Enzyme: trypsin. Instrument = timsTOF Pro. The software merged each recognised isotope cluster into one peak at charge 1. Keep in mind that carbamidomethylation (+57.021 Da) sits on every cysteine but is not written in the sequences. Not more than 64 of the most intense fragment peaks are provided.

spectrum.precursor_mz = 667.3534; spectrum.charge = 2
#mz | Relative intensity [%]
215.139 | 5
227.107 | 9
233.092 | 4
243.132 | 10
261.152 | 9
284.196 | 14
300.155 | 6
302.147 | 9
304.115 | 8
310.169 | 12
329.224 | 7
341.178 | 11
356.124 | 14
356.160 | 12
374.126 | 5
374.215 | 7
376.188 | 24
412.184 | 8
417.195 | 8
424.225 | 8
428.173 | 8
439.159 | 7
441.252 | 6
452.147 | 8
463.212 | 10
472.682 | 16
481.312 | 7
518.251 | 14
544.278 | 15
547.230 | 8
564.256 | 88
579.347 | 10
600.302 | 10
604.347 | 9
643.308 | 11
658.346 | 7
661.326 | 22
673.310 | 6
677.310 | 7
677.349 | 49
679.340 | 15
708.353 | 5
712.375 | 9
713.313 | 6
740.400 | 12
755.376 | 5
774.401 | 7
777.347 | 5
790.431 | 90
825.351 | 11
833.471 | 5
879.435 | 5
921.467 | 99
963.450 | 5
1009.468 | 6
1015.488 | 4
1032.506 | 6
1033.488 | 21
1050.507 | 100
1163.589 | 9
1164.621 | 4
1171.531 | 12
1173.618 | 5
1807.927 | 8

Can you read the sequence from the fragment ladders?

Taking the precursor at m/z 667.3534 with its charge of 2+, we get a neutral mass of 1332.692 Da.

Stepping through the y ions from the C-terminus, beginning from water plus a proton (19.018):
y2 261.152: +242.134 = a gap that could be E + L/I, or K + N
y3 376.188: +115.036 = D
y4 463.212: +87.024 = S
y5 564.256: +101.044 = T
y6 677.349: +113.093 = L/I
y7 790.431: +113.082 = L/I
y8 921.467: +131.036 = M
y9 1050.507: +129.040 = E
y10 1163.589: +113.082 = L/I
Going from the last y ion to the whole peptide (MH+): 170.11 = a gap that could be A + V, or G + L/I

The b series is read from the N-terminus and starts from a proton (1.007):
b? 284.196: +283.189 = a gap that this step does not resolve
b? 544.278: +260.082 = a gap that could be E + M

From these steps alone: <gap 170.11>LEMLLTSD<gap 242.134>. L stands for leucine or isoleucine, which have the same mass.

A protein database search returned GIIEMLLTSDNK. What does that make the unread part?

170.11: GI, 170.106 by calculation
242.134: NK, 242.138 by calculation
Its calculated mass is 1332.696 Da, and the precursor gives 1332.692.

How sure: 99%
Peak identities:
215.139	int LT
243.132	int IE
261.152	y2
284.196	b3
304.115	int TSD
376.188	y3
417.195	int LTSD
463.212	y4
544.278	b5
547.230	y5-17
564.256	y5
658.346	precursor-18^2
677.349	y6
790.431	y7
921.467	y8
1032.506	y9-18
1033.488	y9-17
1050.507	y9
1163.589	y10